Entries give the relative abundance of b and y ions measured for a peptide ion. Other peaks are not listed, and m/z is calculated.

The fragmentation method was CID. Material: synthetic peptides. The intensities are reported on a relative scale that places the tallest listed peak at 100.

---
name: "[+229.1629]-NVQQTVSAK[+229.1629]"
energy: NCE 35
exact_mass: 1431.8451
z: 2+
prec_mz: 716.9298
moz: [317.210,344.213,376.276,431.763,443.282,447.313,534.345,545.327,571.340,633.413,699.399,734.461,800.446,862.520,899.515,986.547,990.578,1057.584,1089.646]
rel: [1,32,24,3,25,18,42,1,29,21,100,21,14,24,21,16,37,7,18]
label: ["y4++","b1","y1","y6++","b2","y2","y3","y8++","b3","y4","b4","y5","b5","y6","b6","b7","y7","b8","y8"]

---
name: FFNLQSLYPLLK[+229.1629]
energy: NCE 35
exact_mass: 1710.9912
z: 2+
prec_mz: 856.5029
moz: [376.276,409.187,489.360,522.271,595.871,602.444,650.330,652.413,699.497,709.434,737.362,782.969,862.560,975.644,1013.509,1062.676,1110.562,1190.735,1223.646,1303.819,1336.730]
rel: [26,6,10,6,3,6,6,4,100,4,4,6,32,9,25,20,1,8,3,1,12]
label: ["y1","b3","y2","b4","y8++","y3","b5","y9++","y4","y10++","b6","y11++","y5","y6","b8","y7","b9","y8","b10","y9","b11"]

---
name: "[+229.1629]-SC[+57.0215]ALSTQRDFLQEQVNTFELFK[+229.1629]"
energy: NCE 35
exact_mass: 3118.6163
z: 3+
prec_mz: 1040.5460
moz: [317.202,376.276,456.773,477.233,523.344,548.270,567.300,613.853,624.814,636.428,661.354,677.882,698.348,742.403,748.386,754.890,765.471,818.919,849.434,883.441,912.539,936.509,947.470,977.492,994.022,997.004,1013.587,1054.026,1072.073,1104.549,1127.630,1133.594,1136.102,1178.084,1186.626,1226.698,1230.142,1242.605,1248.620,1286.684,1299.147,1322.203,1354.757,1372.681,1395.689,1402.218,1483.799,1508.773,1611.858,1636.831,1724.942,1765.874,1872.010,1893.933,1993.001]
rel: [3,43,10,16,46,13,6,10,73,46,21,5,14,3,16,17,41,27,6,65,51,10,100,22,2,54,71,6,14,25,54,5,5,33,17,24,19,79,10,13,41,5,22,32,13,11,65,11,2,5,2,3,6,2,3]
label: ["b1","y1","y5++","b2","y2","b3","b8++","y8++","b9++","y3","b4","y9++","b10++","y10++","b5","b11++","y4","b12++","b6","b13++","y5","y13++","b14++","b7","y14++","b15++","y6","b16++","y15++","b17++","y7","b8","y16++","b18++","y17++","y8","y18++","b19++","b9","y19++","b20++","y20++","y9","b21++","b10","y21++","y10","b11","y11","b12","y12","b13","y13","b14","b15"]

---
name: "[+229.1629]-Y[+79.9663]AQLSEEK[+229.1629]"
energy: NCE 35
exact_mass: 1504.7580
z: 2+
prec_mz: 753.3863
moz: [376.276,473.200,505.318,517.290,544.237,634.361,672.296,721.393,785.380,834.477,872.412,962.536,1001.454,1033.573,1130.497]
rel: [34,20,44,2,9,18,43,100,31,30,6,13,24,28,38]
label: ["y1","b1","y2","y7++","b2","y3","b3","y4","b4","y5","b5","y6","b6","y7","b7"]

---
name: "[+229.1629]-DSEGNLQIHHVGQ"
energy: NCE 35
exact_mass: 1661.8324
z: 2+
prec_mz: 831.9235
moz: [345.197,345.688,432.229,440.225,561.272,577.284,612.315,618.293,659.829,680.844,690.368,730.378,732.336,758.889,845.420,931.511,973.479,1086.563,1102.575,1223.622,1318.650]
rel: [7,1,1,14,8,15,38,2,2,99,5,100,9,48,6,2,26,41,6,33,7]
label: ["b1","y6++","b2","y4","b3","y5","b9++","b4","y12++","b10++","y6","b11++","b5","b12++","b6","y8","b7","b8","y10","b9","y12"]

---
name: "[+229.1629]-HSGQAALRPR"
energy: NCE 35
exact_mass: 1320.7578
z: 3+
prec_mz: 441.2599
moz: [175.119,184.118,227.634,256.145,271.182,272.172,306.701,320.174,342.219,355.693,367.229,391.211,406.248,428.273,447.753,454.261,478.275,511.283,525.804,541.357,574.330,612.394,639.341,683.431,710.378,781.415,868.511,894.500,955.543]
rel: [15,3,5,10,5,25,20,100,13,72,40,32,9,14,4,10,49,27,33,16,44,16,17,10,7,5,2,2,3]
label: ["y1","b1++","b2++","b3++","y4++","y2","y5++","b4++","y6++","b5++","b1","b6++","y7++","y3","b7++","b2","y9++","b3","b8++","y4","b9++","y5","b4","y6","b5","b6","y8","b7","y9"]

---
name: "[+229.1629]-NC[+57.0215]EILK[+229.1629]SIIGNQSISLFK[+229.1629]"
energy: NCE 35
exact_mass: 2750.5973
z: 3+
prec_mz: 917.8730
moz: [344.213,376.276,462.292,504.244,523.344,608.860,633.286,636.428,652.376,708.918,723.460,724.937,746.370,765.460,768.453,793.971,836.544,850.992,859.455,923.576,947.082,958.537,1003.624,1015.079,1051.635,1058.595,1060.166,1115.137,1124.688,1165.678,1188.672,1204.703,1216.712,1222.699,1303.744,1335.783,1416.828,1448.867,1529.913,1535.899,1586.934]
rel: [4,25,3,4,33,31,18,20,63,100,68,5,17,60,4,35,27,56,33,15,10,45,20,40,17,30,20,7,6,15,18,16,8,58,6,27,7,3,8,8,3]
label: ["b1","y1","y6++","b2","y2","b6++","b3","y3","b7++","b8++","y4","y11++","b4","b9++","y12++","b10++","y5","b11++","b5","y6","y13++","b13++","y14++","b14++","y7","b15++","y15++","b16++","y16++","y8","b17++","y17++","b6","y9","b7","y10","b8","y11","b9","y12","b10"]

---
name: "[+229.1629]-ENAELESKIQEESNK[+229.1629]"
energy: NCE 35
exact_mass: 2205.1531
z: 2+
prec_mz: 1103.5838
moz: [359.213,376.276,473.256,490.319,544.293,577.351,602.840,622.340,646.356,673.335,686.370,706.393,710.878,750.891,767.420,786.419,815.412,831.941,835.436,858.928,867.460,915.462,924.481,963.494,1002.494,1076.578,1130.589,1204.673,1243.673,1291.706,1371.732,1420.748,1500.774,1533.832,1629.817,1662.875,1716.849,1733.912,1830.892,1847.955]
rel: [8,47,24,11,6,8,7,8,12,25,9,8,8,20,10,9,17,16,14,32,10,76,23,13,44,100,7,12,10,28,8,9,9,60,5,4,3,11,17,7]
label: ["b1","y1","b2","y2","b3","y3","y8++","b9++","y9++","b4","b10++","y4","y10++","b11++","y11++","b5","b12++","y12++","y5","b13++","y13++","b6","y14++","y6","b7","y7","b8","y8","b9","y9","b10","y10","b11","y11","b12","y12","b13","y13","b14","y14"]